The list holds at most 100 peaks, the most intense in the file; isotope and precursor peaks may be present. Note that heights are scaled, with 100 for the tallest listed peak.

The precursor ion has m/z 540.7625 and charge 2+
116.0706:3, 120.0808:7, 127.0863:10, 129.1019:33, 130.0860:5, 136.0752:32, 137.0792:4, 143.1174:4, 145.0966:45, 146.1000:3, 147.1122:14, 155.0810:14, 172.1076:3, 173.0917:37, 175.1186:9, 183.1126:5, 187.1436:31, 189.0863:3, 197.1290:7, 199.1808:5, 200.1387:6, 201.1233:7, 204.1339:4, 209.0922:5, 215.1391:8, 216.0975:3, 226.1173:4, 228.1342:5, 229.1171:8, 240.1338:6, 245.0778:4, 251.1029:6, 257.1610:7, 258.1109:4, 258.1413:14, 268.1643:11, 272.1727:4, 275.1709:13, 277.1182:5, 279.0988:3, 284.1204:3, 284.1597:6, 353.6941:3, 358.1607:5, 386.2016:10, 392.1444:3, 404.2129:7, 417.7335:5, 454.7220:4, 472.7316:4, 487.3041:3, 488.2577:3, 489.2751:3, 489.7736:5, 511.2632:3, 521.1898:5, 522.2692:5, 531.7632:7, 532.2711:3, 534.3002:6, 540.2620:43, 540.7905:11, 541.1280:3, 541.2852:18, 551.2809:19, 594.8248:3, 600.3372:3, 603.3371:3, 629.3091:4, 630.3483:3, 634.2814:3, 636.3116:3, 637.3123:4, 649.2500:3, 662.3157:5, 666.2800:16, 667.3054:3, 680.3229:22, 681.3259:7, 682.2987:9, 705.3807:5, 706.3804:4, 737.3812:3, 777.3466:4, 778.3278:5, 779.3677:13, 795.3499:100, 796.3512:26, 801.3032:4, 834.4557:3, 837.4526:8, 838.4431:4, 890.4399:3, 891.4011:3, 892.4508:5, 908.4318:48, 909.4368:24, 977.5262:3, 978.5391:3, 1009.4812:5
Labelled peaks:
m/z 120.0808: immonium F
m/z 129.1019: y1-H2O+
m/z 130.0860: y1-NH3+
m/z 145.0966: a2+
m/z 146.1000: a2+ 13C
m/z 147.1122: y1+
m/z 155.0810: b2-H2O+
m/z 173.0917: b2+
m/z 187.1436: internal TI-CO
m/z 197.1290: internal TI-H2O
m/z 201.1233: internal ID-CO
m/z 215.1391: internal TI
m/z 229.1171: internal ID
m/z 245.0778: internal DE
m/z 257.1610: y2-H2O+
m/z 258.1413: y2-NH3+
m/z 268.1643: b3-H2O+
m/z 275.1709: y2+
m/z 277.1182: internal EF
m/z 358.1607: internal IDE
m/z 386.2016: y3-H2O+
m/z 392.1444: internal DEF
m/z 404.2129: y3+
m/z 454.7220: y7++
m/z 521.1898: internal DEFE
m/z 551.2809: y4+
m/z 662.3157: y5-H2O+
m/z 680.3229: y5+
m/z 681.3259: y5+ 13C
m/z 777.3466: y6-H2O+
m/z 778.3278: y6-NH3+
m/z 795.3499: y6+
m/z 796.3512: y6+ 13C
m/z 891.4011: y7-NH3+
m/z 908.4318: y7+
m/z 909.4368: y7+ 13C
m/z 1009.4812: y8+
Top candidate: ATIDEFEQK [almost certain]
Mods: none
Calculated monoisotopic mass: 1079.5135 Da
Cleavages seen: 8 of 8
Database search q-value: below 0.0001
Protein: Condensin complex subunit 1 (Ncapd2, A0A9J7GFE8)
Location: 1270-1278
Species: Cricetulus griseus
Residues the ladder does not order: none

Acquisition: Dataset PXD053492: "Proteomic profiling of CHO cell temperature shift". The specimen is from Cricetulus griseus. Sample details: strain: CHO-K1 (monoclonal antibody producing); material: cells; medium: SFM-II; treatment: temperature shift to 31 °C. The protein sample was treated with trypsin for digestion. Run on Orbitrap Eclipse, fragmented with HCD.